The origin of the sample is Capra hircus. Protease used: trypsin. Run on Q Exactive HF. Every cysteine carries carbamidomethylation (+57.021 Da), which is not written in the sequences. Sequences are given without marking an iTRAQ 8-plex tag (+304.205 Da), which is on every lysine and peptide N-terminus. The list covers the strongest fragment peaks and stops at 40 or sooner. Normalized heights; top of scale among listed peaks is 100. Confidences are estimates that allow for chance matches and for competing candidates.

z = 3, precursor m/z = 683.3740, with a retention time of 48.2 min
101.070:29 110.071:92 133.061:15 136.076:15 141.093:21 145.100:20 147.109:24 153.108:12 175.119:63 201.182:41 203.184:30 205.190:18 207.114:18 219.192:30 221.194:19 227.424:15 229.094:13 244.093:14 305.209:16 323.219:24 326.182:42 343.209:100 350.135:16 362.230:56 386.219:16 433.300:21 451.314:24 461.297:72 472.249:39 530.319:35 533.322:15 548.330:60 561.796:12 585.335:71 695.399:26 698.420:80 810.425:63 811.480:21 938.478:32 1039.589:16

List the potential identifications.
GVSFDQANNLLIEPAR [almost certain, 99%]

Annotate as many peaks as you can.
343.209: y3; 698.420: y6; 461.297: b2; 585.335: y5; 810.425: b5; 175.119: y1; 548.330: b3; 362.230: b1; 326.182: y3-17; 472.249: y4; 530.319: b3-18; 938.478: b6; 101.070: immonium Q; 695.399: b4; 433.300: a2; 305.209: cleaved tag; 1039.589: y9; 350.135: SFD internal; 244.093: DQ internal; 229.094: NN internal